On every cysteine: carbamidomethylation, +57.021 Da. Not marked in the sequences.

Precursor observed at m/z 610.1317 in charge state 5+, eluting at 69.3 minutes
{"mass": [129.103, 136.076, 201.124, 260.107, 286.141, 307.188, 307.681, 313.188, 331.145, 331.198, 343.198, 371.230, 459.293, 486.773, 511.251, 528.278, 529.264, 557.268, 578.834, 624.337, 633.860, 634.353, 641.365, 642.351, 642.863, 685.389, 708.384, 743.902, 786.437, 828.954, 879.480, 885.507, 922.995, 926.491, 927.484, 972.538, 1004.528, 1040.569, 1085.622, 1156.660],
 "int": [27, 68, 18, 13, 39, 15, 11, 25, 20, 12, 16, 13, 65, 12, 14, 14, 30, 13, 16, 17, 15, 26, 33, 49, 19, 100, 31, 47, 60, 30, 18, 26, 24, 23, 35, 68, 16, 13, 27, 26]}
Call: IKDNGIIGDIYSTGLAMQALSVTPEPSKK
P(correct): 99%
Also possible: -
Modifications: none | Chemical formula: C134H224N34O44S | Monoisotopic mass: 3045.6056 Da | Backbone bonds with an ion: 17 of 28 | Neutral mass: 3045.622 Da
Fragment matches: 129.10 y1-H2O; 136.08 imm Y; 201.12 internal LS; 260.11 internal MQ; 286.14 internal IGD; 313.19 internal QAL; 331.15 internal AMQ; 343.20 y6++; 371.23 internal ALSV; 459.29 y4; 486.77 y9++; 511.25 b5-NH3; 528.28 b5; 578.83 y11++; 624.34 b6-NH3; 633.86 y12-H2O++; 634.35 y12-NH3++; 641.37 b6; 642.86 y12++; 685.39 y6; 708.38 y13++; 743.90 y14++; 786.44 y7; 828.95 y16++; 879.48 y17++; 885.51 y8; 923.00 y18++; 926.49 b9; 972.54 y9; 1004.53 y19++; 1085.62 y10; 1156.66 y11

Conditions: Sample source (organism): Homo sapiens. Proteins were subjected to digestion with trypsin. Precursor fragmentation: HCD.